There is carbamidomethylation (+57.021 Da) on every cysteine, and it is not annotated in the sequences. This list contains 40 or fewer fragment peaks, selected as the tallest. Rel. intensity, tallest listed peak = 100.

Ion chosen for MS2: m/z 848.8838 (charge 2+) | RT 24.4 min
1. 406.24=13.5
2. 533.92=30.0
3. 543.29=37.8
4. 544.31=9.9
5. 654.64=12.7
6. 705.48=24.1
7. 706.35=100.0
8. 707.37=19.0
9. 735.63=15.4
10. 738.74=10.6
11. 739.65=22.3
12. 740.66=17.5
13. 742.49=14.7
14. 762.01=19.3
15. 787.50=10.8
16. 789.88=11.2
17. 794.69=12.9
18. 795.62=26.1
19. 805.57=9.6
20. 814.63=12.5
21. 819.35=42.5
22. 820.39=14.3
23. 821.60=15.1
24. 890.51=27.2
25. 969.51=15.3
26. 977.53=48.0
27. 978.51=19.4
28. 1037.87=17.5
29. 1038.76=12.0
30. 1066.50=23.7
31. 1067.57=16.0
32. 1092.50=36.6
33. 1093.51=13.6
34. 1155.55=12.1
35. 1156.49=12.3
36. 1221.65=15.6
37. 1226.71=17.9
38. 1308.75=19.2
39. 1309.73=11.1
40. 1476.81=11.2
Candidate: SSLTSEDSAIYHCAR
Confidence: very high, 99%
Elemental formula: C69H109N21O27S; Theoretical neutral mass: 1695.7522 Da; Mass error: +0.5 ppm; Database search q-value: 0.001; Cleavage: one end was not made by the enzyme; Order not shown by the fragments: S2-L3, C13-R15
Peak identities:
1. 406.24=13.5 = y3
2. 533.92=30.0 = ?
3. 543.29=37.8 = y4
4. 544.31=9.9 = y4 M+1
5. 654.64=12.7 = ?
6. 705.48=24.1 = y12 2+
7. 706.35=100.0 = y5
8. 707.37=19.0 = y5 M+1
9. 735.63=15.4 = ?
10. 738.74=10.6 = ?
11. 739.65=22.3 = ?
12. 740.66=17.5 = ?
13. 742.49=14.7 = ?
14. 762.01=19.3 = y13 2+ or b14 2+
15. 787.50=10.8 = ?
16. 789.88=11.2 = ?
17. 794.69=12.9 = ?
18. 795.62=26.1 = ?
19. 805.57=9.6 = y14 2+
20. 814.63=12.5 = ?
21. 819.35=42.5 = y6
22. 820.39=14.3 = y6 M+1
23. 821.60=15.1 = ?
24. 890.51=27.2 = y7
25. 969.51=15.3 = ?
26. 977.53=48.0 = y8
27. 978.51=19.4 = y8 M+1
28. 1037.87=17.5 = ?
29. 1038.76=12.0 = ?
30. 1066.50=23.7 = ?
31. 1067.57=16.0 = ?
32. 1092.50=36.6 = y9
33. 1093.51=13.6 = y9 M+1
34. 1155.55=12.1 = ?
35. 1156.49=12.3 = ?
36. 1221.65=15.6 = y10
37. 1226.71=17.9 = ?
38. 1308.75=19.2 = y11
39. 1309.73=11.1 = y11 M+1
40. 1476.81=11.2 = ?

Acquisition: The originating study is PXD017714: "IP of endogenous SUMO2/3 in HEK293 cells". In terms of species, the sample is from Homo sapiens. Conditions of this sample: strain: HEK293 Flp-In T-REx; material: cells; genotype: tetracycline-inducible BirA*-glucocorticoid receptor (wild type GR); treatment: vehicle (ethanol); time: 2 h; temperature: 37 °C (no heat shock); extract: SUMO2/3 immunoprecipitation. The digesting enzyme was trypsin. Setup: LTQ Orbitrap Elite, CID. Fragment masses are of low resolution, good to about 0.5 m/z.